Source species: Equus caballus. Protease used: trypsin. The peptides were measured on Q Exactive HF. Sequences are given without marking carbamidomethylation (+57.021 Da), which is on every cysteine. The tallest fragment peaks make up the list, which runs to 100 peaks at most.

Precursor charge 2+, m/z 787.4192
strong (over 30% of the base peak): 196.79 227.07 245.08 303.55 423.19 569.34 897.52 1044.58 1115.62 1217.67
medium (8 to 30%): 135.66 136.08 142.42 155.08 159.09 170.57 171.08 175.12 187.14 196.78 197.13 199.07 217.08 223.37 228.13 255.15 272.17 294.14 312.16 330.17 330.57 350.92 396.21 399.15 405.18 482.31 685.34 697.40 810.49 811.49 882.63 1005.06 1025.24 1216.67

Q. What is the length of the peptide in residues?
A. 14 residues in total.

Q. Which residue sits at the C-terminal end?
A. It is arginine (R).

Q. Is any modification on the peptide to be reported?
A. No, none.

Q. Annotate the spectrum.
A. {"y1": 175.12, "y2": 272.17, "y4": 482.31, "y5": 569.34, "y6": 697.40, "y7": 810.49, "y8": 897.52, "y9": 1044.58, "y10": 1115.62, "y11": 1216.67, "b2": 245.08, "y2-NH3": 255.15, "b2-H2O": 227.07, "a2": 217.08, "a3": 330.17}

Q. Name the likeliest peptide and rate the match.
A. EDLTAFSLQSPLPR
P(correct): 0.99

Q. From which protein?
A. Amine oxidase (AOC2, A0A9L0TLM3), residues 568 to 581.

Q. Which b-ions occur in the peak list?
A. b2.